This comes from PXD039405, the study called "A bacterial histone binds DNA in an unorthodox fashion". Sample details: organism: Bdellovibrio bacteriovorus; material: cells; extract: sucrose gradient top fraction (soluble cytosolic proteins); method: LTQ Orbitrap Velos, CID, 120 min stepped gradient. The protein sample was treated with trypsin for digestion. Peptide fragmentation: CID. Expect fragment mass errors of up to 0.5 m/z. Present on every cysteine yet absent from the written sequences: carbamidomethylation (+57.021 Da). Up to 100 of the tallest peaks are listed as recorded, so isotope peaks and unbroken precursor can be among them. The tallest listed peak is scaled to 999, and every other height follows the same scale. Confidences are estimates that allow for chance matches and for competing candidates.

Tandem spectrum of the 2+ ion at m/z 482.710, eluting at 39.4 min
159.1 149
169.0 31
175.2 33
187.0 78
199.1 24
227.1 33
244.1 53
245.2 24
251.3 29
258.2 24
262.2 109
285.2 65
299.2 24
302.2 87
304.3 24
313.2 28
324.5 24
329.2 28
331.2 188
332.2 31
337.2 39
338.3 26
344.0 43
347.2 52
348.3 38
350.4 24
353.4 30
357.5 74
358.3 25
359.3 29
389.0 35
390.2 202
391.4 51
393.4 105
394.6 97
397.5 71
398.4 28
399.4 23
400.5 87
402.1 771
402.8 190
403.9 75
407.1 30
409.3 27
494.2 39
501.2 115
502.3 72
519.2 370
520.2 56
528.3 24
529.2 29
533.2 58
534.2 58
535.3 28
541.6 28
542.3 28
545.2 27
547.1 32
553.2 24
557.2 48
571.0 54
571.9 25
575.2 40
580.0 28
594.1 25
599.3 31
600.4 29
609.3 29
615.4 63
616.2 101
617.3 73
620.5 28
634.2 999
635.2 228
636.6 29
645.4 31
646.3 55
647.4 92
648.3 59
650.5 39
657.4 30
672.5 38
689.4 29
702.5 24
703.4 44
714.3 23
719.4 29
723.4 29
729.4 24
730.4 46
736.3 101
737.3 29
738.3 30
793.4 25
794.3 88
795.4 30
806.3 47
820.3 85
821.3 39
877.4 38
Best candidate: SGWDEQSR
P(correct): 99%
Alternative assignments: -
Species: Bdellovibrio bacteriovorus
Observed mass: 963.405 Da
Identified fragments:
634.2  y5
519.2  y4
635.2  y5 M+1
390.2  y3
331.2  b3
159.1  immonium W
501.2  y4-H2O
262.2  y2
616.2  y5-H2O
820.3  y6
520.2  y4 M+1
244.1  y2-H2O
391.4  y3 M+1
557.2  b5-H2O
575.2  b5
821.3  y6 M+1
877.4  y7
175.2  y1
313.2  b3-H2O